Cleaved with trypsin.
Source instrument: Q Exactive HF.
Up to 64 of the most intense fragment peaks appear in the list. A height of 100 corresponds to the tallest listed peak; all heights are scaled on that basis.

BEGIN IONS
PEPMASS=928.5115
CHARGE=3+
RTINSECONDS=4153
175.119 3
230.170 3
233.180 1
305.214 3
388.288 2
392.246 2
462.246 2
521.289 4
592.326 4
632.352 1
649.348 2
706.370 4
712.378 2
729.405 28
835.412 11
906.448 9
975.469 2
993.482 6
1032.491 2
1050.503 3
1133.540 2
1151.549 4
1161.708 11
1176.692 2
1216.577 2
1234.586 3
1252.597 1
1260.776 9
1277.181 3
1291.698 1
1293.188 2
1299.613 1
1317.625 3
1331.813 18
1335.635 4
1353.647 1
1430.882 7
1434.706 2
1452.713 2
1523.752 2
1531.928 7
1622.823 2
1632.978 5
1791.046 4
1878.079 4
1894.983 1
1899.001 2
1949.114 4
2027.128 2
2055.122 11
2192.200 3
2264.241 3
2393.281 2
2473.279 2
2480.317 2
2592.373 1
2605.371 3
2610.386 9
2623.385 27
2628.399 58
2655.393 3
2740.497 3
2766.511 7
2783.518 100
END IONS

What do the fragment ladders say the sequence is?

Precursor m/z 928.5115 at 3+ works out to 2782.513 Da neutral mass.

y series, C-terminal end first, starting from the mass of water plus a proton (19.018):
y1 175.119: +156.101 = R
y3 462.246: +287.127 = tentatively M + R, or T + W, order unknown
y5 632.352: +170.106 = tentatively A + V, or G + L/I, order unknown
y6 729.405: +97.053 = P
y7 1161.708: +432.303 = K(+304.21)
y8 1260.776: +99.068 = V
y9 1331.813: +71.037 = A
y10 1430.882: +99.069 = V
y11 1531.928: +101.046 = T
y12 1632.978: +101.050 = T
y14 1791.046: +158.068 = tentatively A + S, or G + T, order unknown
y15 1878.079: +87.033 = S
y16 1949.114: +71.035 = A
y? 2192.200: +243.086 = tentatively D + Q, or E + N, or G + W, order unknown
MH+ - last y ion: 591.32 = tentatively T + W, after taking off the terminal +304.21, order unknown

b-ion ladder, read starting at the N-terminus, from a single proton (1.007):
b1 392.246: +391.239 = S with the terminal +304.21
b2 521.289: +129.043 = E
b3 592.326: +71.037 = A
b4 649.348: +57.022 = G
b5 706.370: +57.022 = G
b6 835.412: +129.042 = E
b7 906.448: +71.036 = A
b8 993.482: +87.034 = S
b9 1050.503: +57.021 = G
b10 1151.549: +101.046 = T
b11 1252.597: +101.048 = T
b12 1353.647: +101.050 = T
b13 1452.713: +99.066 = V
b14 1523.752: +71.039 = A
b15 1622.823: +99.071 = V
b16 2055.122: +432.299 = K(+304.21)

Together the steps give [+304.2071]-SEAGGEASGTTTVAVK[+304.2071]P[gap 170.106][gap 287.127]R, with each open stretch written as its mass.

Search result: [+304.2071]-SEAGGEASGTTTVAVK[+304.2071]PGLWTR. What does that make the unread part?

170.106 Da is GL, whose residues add up to 170.106.
287.127 Da is WT, whose residues add up to 287.127.
Peptide mass: 2782.511 Da (calculated).

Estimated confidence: 99%
Ion assignments:
175.119,y1
305.214,whole tag
392.246,b1
462.246,y3
521.289,b2
592.326,b3
632.352,y5
649.348,b4
706.370,b5
712.378,y6-NH3
729.405,y6
835.412,b6
906.448,b7
975.469,b8-H2O
993.482,b8
1032.491,b9-H2O
1050.503,b9
1133.540,b10-H2O
1151.549,b10
1161.708,y7
1234.586,b11-H2O
1252.597,b11
1260.776,y8
1331.813,y9
1335.635,b12-H2O
1353.647,b12
1430.882,y10
1434.706,b13-H2O
1452.713,b13
1523.752,b14
1531.928,y11
1622.823,b15
1632.978,y12
1791.046,y14
1878.079,y15
1949.114,y16
2027.128,a16
2055.122,b16
2192.200,y19
2592.373,b21-NH3
2783.518,precursor